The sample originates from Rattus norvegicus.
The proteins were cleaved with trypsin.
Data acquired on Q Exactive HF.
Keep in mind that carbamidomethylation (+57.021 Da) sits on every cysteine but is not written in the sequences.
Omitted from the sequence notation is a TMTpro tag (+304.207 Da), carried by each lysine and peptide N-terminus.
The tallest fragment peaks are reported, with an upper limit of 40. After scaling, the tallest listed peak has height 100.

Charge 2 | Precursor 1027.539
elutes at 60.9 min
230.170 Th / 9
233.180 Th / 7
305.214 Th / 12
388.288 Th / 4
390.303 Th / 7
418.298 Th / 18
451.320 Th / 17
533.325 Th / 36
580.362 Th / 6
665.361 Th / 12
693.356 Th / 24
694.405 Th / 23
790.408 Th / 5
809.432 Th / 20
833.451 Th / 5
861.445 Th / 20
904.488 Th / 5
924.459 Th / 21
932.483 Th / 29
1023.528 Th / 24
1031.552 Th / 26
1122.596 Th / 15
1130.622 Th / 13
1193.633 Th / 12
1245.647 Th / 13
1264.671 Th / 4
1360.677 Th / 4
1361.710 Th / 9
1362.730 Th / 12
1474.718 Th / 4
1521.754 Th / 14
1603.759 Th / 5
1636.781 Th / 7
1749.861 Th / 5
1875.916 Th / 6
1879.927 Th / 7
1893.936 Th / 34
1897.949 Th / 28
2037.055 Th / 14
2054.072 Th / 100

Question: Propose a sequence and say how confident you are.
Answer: LDCPAAVVDDNEK
Estimated probability: 99%

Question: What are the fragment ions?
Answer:
305.214 → cleaved tag
390.303 → a1
418.298 → b1
451.320 → y1
533.325 → b2
580.362 → y2
665.361 → a3
693.356 → b3
694.405 → y3
790.408 → b4
809.432 → y4
833.451 → a5
861.445 → b5
904.488 → a6
924.459 → y5
932.483 → b6
1023.528 → y6
1031.552 → b7
1122.596 → y7
1130.622 → b8
1193.633 → y8
1245.647 → b9
1264.671 → y9
1360.677 → b10
1474.718 → b11
1521.754 → y11
1603.759 → b12
1636.781 → y12
2054.072 → precursor

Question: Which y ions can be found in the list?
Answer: y1, y2, y3, y4, y5, y6, y7, y8, y9, y11 and y12.

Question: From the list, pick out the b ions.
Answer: b1, b2, b3, b4, b5, b6, b7, b8, b9, b10, b11 and b12.